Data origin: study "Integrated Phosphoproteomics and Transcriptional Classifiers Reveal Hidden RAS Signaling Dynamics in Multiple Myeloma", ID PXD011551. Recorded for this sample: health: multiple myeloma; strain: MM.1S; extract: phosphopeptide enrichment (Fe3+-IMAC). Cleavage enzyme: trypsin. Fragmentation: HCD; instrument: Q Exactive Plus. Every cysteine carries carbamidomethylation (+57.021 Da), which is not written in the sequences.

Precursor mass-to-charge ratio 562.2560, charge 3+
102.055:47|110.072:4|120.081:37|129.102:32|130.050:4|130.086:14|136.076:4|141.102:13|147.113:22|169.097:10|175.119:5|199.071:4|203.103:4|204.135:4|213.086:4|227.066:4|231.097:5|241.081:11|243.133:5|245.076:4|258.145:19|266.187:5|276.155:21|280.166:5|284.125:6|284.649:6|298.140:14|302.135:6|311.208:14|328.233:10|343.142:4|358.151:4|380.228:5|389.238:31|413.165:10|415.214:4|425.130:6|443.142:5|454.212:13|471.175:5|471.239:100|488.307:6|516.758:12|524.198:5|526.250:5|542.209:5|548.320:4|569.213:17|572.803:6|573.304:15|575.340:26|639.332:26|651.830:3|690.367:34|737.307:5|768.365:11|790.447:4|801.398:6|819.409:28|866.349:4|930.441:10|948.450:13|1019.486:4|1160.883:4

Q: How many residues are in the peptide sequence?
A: 14 residues in total.

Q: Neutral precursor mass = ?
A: The neutral mass is 1683.746 Da, from (m/z − 1.00728) × 3.

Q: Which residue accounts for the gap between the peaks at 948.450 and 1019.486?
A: Gap 71.036: alanine (A), residue mass 71.037.

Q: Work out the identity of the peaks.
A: y1 +K at 147.113 | y2 +E at 276.155 | y3 +L at 389.238 | y4 +V at 488.307 | y5 +S at 575.340 | y6 +D at 690.367 | y7 +E at 819.409 | y8 +E at 948.450 | y9 +A at 1019.486 | b4 at 569.213 | b6 +PA at 737.307 | b7 +E at 866.349 | y1-18 at 129.102 | y1-17 at 130.086 | y2-18 at 258.145 | y7-18 at 801.398 | y8-18 at 930.441 | b3-98 at 358.151 | b4-98 at 471.239 | b5-98^2 at 284.649 | b6-98 at 639.332 | b7-98 at 768.365 | internal PA-28 at 141.102 | internal PA at 169.097 | internal ED-18 at 227.066 | internal LE at 243.133 | internal ED at 245.076 | internal DSV-18 at 284.125 | internal PAE at 298.140 | internal DSV at 302.135 | internal PAEED at 542.209 | imm E at 102.055

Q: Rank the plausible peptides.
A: KCS[Phospho]LPAEEDSVLEK
P(correct): 99%
Competing matches: n/a

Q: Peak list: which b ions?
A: b4, b6 and b7.